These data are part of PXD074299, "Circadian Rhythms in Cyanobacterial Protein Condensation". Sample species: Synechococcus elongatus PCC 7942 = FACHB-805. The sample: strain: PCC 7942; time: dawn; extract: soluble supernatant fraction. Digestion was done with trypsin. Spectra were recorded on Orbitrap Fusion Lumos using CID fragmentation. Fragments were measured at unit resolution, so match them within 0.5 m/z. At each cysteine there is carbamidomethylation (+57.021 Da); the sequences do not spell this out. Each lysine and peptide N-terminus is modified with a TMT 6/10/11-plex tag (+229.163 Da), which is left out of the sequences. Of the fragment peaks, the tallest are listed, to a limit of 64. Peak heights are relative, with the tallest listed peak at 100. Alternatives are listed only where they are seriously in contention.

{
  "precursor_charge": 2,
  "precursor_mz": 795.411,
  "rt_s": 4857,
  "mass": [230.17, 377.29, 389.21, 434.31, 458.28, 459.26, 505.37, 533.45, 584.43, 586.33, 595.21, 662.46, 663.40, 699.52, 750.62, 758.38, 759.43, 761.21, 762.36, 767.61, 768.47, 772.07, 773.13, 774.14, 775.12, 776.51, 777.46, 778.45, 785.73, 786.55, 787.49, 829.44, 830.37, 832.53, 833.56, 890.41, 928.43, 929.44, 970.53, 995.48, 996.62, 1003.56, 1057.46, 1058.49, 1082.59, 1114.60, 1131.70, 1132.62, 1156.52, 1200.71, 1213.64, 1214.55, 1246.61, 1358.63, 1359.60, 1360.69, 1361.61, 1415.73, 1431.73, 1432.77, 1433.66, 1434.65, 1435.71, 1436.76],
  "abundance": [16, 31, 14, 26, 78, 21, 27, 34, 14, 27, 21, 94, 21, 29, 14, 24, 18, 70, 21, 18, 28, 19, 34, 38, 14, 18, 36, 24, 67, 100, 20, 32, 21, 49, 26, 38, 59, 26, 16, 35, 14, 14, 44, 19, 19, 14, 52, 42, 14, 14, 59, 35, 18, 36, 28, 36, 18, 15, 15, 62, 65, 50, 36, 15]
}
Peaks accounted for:
b1: 377.29
b2: 434.31
a3: 505.37
b3: 533.45
y5: 595.21
b4: 662.46
b4 isotope: 663.40
y6: 758.38
b5: 761.21
b5 isotope: 762.36
p-H2O^2: 786.55
y7: 829.44
y7 isotope: 830.37
b6: 832.53
b6 isotope: 833.56
y8: 928.43
y8 isotope: 929.44
b7: 995.48
b7 isotope: 996.62
y9: 1057.46
y9 isotope: 1058.49
b8: 1082.59
y10: 1156.52
y11: 1213.64
y11 isotope: 1214.55
b10: 1358.63
b10 isotope: 1359.60
b11: 1415.73
Proposed peptide: FGVEVAYSFEGR, 99%
Modified residues: only the fixed ones; Theoretical neutral mass: 1588.8088 Da; Share of listed intensity explained: 49%; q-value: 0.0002; Protein: UTP--glucose-1-phosphate uridylyltransferase (cugP, Q31LR6); Protein positions: 70-81; Protein's organism: Synechococcus elongatus; Precursor neutral mass: 1588.807 Da; Order not shown by the fragments: F9-E10